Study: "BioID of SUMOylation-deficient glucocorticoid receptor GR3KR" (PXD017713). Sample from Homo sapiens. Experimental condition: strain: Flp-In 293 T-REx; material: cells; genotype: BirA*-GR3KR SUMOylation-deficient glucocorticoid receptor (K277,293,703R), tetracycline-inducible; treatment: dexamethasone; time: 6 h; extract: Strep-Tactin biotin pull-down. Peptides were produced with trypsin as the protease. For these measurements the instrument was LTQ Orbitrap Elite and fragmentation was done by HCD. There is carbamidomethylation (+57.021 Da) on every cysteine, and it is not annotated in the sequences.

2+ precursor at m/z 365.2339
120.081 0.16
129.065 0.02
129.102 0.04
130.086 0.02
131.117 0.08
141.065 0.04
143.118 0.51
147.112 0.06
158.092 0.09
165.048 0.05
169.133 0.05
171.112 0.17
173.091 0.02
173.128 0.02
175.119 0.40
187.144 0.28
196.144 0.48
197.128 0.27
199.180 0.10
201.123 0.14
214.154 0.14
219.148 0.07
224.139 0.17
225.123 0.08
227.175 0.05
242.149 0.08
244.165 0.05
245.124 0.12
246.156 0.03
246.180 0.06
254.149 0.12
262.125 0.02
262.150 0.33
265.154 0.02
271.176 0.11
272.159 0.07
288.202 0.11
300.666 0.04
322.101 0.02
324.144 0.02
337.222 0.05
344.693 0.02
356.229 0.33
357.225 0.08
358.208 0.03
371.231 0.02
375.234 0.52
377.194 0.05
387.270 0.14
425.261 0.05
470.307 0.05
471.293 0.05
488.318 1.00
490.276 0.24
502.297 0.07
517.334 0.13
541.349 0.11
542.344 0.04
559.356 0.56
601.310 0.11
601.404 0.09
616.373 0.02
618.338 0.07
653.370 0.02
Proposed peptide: GLATVIR (0.80)
Interpreted peaks:
143.118 a2
158.092 y1-NH3
171.112 b2
173.091 internal AT
173.128 internal TV-CO
175.119 y1
201.123 internal TV
214.154 a3
224.139 b3-H2O
242.149 b3
254.149 internal ATV-H2O
271.176 y2-NH3
272.159 internal ATV
288.202 y2
356.229 p-H2O 2+
387.270 y3
470.307 y4-H2O
471.293 y4-NH3
488.318 y4
541.349 y5-H2O
559.356 y5